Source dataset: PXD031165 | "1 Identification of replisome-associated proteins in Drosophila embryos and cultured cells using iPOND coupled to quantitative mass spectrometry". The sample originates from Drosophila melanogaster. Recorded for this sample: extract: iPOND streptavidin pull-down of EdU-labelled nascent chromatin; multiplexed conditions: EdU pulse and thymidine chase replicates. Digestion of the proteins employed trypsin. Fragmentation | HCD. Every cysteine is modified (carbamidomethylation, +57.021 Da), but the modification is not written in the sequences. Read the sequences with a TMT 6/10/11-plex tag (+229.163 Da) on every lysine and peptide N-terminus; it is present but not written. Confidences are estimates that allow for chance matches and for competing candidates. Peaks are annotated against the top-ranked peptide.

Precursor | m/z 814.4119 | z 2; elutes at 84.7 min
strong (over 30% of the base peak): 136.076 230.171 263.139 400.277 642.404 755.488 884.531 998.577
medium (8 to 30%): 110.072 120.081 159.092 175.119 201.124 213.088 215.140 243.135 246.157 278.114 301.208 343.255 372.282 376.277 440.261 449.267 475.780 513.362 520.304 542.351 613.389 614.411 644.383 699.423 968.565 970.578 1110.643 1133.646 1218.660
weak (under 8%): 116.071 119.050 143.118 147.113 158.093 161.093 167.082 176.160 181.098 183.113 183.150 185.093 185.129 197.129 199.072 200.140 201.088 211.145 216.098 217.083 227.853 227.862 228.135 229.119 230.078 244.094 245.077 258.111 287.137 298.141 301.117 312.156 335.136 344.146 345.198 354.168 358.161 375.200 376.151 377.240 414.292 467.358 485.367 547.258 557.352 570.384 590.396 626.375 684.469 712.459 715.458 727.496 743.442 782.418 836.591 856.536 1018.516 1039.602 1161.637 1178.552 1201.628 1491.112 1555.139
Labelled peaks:
263.139 → y2 +PF
301.208 → b1 +A
400.277 → b2 +V
513.362 → b3 +I
642.404 → b4 +E
755.488 → b5 +L
884.531 → b6 +E
998.577 → b7 +N
1161.637 → b8 +Y
1218.660 → b9 +G
1201.628 → b9-NH3
372.282 → a2
485.367 → a3
614.411 → a4
727.496 → a5
856.536 → a6
970.578 → a7
1133.646 → a8
782.418 → parent-CH4SO++
215.140 → IE-CO internal
216.098 → EN-CO internal
243.135 → IE internal
244.094 → EN internal
278.114 → NY internal
335.136 → NYG internal
120.081 → immonium F
136.076 → immonium Y
230.171 → whole tag
Ranking:
1. AVIELENYGM[Oxidation]PF, probability 0.99
Modified residues: oxidation on M10; Molecular formula: C72[13C]4H115N14[15N]O22S; Monoisotopic mass: 1626.8166 Da; Precursor error: -4.5 ppm; Intensity explained: 56%; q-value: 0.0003; Cleavage: one end was not made by the enzyme